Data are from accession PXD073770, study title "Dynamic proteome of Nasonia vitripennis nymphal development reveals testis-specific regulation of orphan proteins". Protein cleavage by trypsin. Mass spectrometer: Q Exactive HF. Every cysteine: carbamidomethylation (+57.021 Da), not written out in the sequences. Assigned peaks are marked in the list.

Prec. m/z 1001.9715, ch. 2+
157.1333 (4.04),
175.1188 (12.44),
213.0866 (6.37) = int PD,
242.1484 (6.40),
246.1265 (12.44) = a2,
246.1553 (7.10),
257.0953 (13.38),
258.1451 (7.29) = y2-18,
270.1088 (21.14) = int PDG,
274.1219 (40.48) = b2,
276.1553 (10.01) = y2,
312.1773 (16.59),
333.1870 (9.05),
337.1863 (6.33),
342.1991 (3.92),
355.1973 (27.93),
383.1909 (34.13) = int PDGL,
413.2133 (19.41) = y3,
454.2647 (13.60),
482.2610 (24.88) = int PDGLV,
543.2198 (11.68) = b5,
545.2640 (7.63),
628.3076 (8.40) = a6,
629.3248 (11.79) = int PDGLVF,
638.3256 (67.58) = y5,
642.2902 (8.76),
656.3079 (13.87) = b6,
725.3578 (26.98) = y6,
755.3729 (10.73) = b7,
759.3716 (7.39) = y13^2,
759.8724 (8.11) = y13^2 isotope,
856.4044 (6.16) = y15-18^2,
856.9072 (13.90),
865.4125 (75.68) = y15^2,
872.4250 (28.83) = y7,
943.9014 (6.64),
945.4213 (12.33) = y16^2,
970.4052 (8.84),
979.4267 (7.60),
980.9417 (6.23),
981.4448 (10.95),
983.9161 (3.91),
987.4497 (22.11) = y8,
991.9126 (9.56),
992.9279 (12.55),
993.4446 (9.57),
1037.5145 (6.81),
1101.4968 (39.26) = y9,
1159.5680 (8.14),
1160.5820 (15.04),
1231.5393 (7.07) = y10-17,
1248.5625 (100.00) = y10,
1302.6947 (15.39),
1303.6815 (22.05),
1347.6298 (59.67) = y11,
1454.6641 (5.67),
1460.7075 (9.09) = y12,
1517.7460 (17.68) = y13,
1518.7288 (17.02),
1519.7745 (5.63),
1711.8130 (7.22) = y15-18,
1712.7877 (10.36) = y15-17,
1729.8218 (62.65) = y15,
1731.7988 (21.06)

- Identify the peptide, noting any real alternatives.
  LCPDGLVFNDFSPQHEK
Conf.: very high

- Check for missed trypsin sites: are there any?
  It has none.

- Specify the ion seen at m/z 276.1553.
  You are looking at y2 at m/z 276.1553, which corresponds to the last 2 residues (EK), charge 1+.